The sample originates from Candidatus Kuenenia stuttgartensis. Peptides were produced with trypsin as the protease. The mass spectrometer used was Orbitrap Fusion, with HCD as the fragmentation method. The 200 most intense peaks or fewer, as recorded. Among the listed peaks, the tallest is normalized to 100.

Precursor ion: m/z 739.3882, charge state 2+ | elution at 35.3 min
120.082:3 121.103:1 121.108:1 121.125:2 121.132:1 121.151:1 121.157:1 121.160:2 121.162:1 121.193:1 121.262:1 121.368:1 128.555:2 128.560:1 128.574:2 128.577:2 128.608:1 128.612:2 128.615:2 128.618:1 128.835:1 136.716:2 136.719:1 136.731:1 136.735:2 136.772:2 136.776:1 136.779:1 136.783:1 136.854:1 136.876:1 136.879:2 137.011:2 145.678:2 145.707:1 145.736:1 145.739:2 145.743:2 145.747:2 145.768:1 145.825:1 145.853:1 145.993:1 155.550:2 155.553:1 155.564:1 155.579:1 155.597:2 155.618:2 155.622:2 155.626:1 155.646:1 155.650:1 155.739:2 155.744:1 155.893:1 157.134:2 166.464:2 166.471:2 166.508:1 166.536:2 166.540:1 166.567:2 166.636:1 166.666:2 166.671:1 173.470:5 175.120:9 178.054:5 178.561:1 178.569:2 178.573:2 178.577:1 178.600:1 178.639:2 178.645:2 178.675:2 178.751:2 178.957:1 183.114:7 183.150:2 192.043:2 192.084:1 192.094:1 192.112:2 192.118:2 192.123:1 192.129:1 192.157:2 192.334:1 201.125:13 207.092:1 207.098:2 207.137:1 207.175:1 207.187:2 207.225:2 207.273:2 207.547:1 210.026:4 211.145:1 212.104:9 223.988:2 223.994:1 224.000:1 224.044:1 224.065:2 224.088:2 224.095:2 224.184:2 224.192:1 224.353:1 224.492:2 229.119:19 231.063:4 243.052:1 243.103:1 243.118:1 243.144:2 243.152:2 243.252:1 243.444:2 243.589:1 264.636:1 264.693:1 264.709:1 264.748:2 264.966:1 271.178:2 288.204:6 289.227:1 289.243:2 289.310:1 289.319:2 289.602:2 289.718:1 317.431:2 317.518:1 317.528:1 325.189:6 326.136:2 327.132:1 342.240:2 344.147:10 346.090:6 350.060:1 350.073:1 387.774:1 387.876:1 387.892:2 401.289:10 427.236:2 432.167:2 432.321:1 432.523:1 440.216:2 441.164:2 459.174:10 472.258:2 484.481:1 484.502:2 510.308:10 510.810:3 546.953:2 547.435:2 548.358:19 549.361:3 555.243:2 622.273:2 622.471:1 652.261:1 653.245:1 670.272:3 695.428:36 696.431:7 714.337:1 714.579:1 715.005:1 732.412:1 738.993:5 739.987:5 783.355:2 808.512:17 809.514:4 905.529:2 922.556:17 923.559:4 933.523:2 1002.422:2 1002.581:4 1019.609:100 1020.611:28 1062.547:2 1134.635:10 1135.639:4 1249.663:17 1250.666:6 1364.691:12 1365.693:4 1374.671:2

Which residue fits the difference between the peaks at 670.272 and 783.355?
The spacing comes out at 113.083. That corresponds to leucine or isoleucine (L/I), residue mass 113.084.

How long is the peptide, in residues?
Its length is 12 residues.

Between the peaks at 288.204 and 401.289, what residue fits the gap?
Difference 113.085, in line with leucine or isoleucine (L/I) (residue mass 113.084).

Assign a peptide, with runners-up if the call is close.
1. LDDDPNLFFLLR, 0.99

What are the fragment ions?
ion	m/z
imm F	120.082
y1	175.120
a2	201.125
int(PN)	212.104
b2	229.119
int(DD)	231.063
y2-NH3	271.178
y2	288.204
int(PNL)	325.189
b3-H2O	326.136
int(DPN)	327.132
b3	344.147
int(DDD)	346.090
y3	401.289
int(DPNL)	440.216
b4-H2O	441.164
b4	459.174
int(PNLF)	472.258
y8(2+)	510.308
y8(2+) 13C	510.810
y4	548.358
y4 13C	549.361
b6-H2O	652.261
b6-NH3	653.245
b6	670.272
y5	695.428
y5 13C	696.431
int(PNLFFL)	732.412
b7	783.355
y6	808.512
y6 13C	809.514
y7-NH3	905.529
y7	922.556
y7 13C	923.559
y8-NH3	1002.581
y8	1019.609
y8 13C	1020.611
y9	1134.635
y9 13C	1135.639
y10	1249.663
y10 13C	1250.666
y11	1364.691
y11 13C	1365.693

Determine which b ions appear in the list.
b2, b3, b4, b6 and b7.